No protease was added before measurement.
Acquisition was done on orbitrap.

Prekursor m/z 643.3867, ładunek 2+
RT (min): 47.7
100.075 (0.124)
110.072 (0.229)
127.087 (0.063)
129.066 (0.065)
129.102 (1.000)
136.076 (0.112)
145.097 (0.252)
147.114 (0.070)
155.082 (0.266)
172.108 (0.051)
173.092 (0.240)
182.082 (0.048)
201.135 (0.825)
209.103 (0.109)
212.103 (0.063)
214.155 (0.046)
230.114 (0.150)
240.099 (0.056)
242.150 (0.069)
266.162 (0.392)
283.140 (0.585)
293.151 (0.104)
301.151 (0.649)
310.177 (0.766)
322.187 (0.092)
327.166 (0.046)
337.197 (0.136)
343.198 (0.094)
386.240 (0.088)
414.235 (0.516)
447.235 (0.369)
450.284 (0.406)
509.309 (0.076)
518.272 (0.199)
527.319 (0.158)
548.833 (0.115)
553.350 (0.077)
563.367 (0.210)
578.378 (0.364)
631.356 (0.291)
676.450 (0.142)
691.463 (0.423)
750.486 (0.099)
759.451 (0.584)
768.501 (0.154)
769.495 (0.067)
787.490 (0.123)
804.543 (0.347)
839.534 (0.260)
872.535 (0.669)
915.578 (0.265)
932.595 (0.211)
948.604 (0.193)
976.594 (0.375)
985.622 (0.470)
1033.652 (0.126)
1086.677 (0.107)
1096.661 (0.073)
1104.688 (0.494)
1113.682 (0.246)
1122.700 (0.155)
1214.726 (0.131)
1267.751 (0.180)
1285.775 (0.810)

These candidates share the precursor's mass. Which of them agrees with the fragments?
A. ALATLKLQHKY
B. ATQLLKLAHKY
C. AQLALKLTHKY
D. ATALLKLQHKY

B fits best. b and y ions matched to peaks: 7 for A, 18 for B, 8 for C and 9 for D.

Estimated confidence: high, 99%
Fragment matches: 310.177 y2 | 872.535 y7 | 301.151 b3 | 283.140 b3-H2O | 759.451 y6 | 414.235 b4 | 1104.688 b10 | 985.622 y8 | 450.284 internal KLAH | 266.162 internal HK | 976.594 b9 | 447.235 y3 | 631.356 y5 | 155.082 b2-H2O | 839.534 b8 | 145.097 a2 | 1113.682 y9 | 173.092 b2 | 110.072 imm(H) | 518.272 y4 | 948.604 a9 | 527.319 b5 | 768.501 b7 | 230.114 internal TQ | 337.197 internal AHK | 1214.726 y10 | 548.833 y9-NH3^2+ | 136.076 imm(Y) | 209.103 internal AH | 1086.677 b10-H2O | 293.151 y2-NH3 | 750.486 b7-H2O | 343.198 internal TQL | 322.187 internal LAH | 386.240 a4 | 509.309 b5-H2O | 1096.661 y9-NH3 | 242.150 internal QL | 212.103 internal TQ-H2O | 182.082 y1 | 214.155 internal QL-CO